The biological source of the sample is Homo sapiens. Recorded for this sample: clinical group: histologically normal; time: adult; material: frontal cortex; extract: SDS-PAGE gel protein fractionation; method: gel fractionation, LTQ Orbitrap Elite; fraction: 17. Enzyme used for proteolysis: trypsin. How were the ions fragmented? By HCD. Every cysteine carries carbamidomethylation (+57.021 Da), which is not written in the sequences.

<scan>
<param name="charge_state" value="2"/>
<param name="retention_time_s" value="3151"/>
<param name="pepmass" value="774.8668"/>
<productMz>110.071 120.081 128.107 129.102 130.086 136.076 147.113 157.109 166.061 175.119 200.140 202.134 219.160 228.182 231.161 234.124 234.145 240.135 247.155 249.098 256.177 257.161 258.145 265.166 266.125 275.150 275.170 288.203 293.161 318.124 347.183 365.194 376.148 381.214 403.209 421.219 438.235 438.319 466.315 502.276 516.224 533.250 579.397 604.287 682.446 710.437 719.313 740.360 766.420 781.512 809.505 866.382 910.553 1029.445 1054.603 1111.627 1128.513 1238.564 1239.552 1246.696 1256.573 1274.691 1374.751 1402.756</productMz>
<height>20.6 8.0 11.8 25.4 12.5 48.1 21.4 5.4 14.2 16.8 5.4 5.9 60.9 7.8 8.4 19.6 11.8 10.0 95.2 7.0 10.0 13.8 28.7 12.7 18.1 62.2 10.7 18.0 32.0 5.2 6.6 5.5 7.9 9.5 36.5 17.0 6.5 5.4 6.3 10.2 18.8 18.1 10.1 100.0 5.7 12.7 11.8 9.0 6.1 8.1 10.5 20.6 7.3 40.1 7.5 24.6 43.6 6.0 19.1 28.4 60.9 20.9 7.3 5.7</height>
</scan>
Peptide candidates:
#1 (ac)-LHQVYFDAPTCR (99%)
PTMs: acetylation on the N-terminus
Mass error: -0.0 ppm
Matched intensity: 52%
Precursor neutral mass: 1547.719 Da
Order not shown by the fragments: L1-H2, P9-C11
Assigned peaks:
imm(H): 110.071
imm(F): 120.081
a1: 128.107
imm(Y): 136.076
y1-H2O: 157.109
y1: 175.119
a2: 265.166
internal HQ: 266.125
b2-H2O: 275.150
b2: 293.161
y2-NH3: 318.124
internal HQV: 365.194
b3-H2O: 403.209
b3: 421.219
b4-H2O: 502.276
y4-NH3: 516.224
y4: 533.250
y5: 604.287
y6: 719.313
y7: 866.382
y8: 1029.445
y9: 1128.513
y10-H2O: 1238.564
y10-NH3: 1239.552
y10: 1256.573